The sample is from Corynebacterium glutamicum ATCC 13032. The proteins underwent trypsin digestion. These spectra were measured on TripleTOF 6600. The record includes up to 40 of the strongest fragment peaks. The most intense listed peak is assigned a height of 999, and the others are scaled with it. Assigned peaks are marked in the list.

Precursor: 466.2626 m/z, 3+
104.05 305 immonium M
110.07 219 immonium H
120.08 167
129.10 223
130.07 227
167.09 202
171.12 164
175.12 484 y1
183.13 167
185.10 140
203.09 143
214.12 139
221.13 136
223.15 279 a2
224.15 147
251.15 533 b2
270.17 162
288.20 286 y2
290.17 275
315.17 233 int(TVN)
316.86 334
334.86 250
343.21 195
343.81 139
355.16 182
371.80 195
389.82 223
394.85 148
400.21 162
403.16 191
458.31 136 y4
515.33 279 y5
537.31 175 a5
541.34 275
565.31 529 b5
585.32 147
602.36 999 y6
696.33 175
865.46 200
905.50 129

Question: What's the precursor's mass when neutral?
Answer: 1395.766 Da, which is the difference m/z − 1.00728 multiplied by 3.

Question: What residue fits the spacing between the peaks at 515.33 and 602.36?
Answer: The step is 87.03; serine (S) has residue mass 87.03 and matches it.

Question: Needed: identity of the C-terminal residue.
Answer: That is arginine (R).

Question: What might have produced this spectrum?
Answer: HITVNMVSGGLLR
Probability: 0.99
Other candidates: none

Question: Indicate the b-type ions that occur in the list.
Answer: b2 and b5.

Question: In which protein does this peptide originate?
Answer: Dehydrogenases with different specificities (Related to short-chain alcohol dehydrogenases) (Cgl0719, Q8NSF7), residues 179 to 191.